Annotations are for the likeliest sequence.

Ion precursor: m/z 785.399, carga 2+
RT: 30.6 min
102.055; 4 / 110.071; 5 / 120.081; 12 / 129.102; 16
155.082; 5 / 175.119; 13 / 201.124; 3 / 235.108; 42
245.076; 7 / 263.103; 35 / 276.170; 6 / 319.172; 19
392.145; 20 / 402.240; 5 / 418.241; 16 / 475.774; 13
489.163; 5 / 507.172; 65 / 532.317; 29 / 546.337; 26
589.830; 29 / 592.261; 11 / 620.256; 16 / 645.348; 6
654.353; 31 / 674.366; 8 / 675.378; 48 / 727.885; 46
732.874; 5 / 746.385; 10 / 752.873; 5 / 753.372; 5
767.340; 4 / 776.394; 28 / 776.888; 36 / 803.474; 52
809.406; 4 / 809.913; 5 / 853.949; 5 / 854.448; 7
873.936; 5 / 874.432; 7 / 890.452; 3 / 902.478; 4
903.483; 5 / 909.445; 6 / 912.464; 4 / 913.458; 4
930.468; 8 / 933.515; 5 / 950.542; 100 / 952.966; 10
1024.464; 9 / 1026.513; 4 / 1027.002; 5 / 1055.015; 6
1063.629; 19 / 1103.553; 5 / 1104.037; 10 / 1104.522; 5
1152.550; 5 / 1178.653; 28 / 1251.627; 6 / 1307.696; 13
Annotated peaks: immonium E = 102.055 | immonium F = 120.081 | y1 = 175.119 | a2 = 235.108 | internal ED = 245.076 | b2 = 263.103 | internal FK = 276.170 | y3 = 319.172 | b3 = 392.145 | y7++ = 402.240 | y4 = 418.241 | y8++ = 475.774 | b4-H2O = 489.163 | b4 = 507.172 | y9++ = 532.317 | y5 = 546.337 | y10++ = 589.830 | a5 = 592.261 | b5 = 620.256 | y11-H2O++ = 645.348 | y11++ = 654.353 | y6 = 675.378 | y12++ = 727.885 | precursor-H2O++ = 776.394 | precursor-NH3++ = 776.888 | y7 = 803.474 | y8-NH3 = 933.515 | y8 = 950.542 | b8 = 1024.464 | y9 = 1063.629 | b9 = 1152.550 | y10 = 1178.653 | b10 = 1251.627 | y11 = 1307.696
Possible sequences: {"DFEDIFKEKVGSR": "99%"}
Mods: none | Calculated mass: 1568.7835 Da | Matched intensity: 82% | Species: Akkermansia muciniphila | Order not shown by the fragments: G11-S12

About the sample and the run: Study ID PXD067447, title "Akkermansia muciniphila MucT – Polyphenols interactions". The sample analysed here came from Akkermansia muciniphila ATCC BAA-835. Sample conditions: strain: MucT (ATCC BAA-835); material: cells; medium: basal medium; treatment: vehicle control; time: 12 h. Proteins were digested with trypsin. Instrument: Orbitrap Exploris 480; fragmentation: HCD.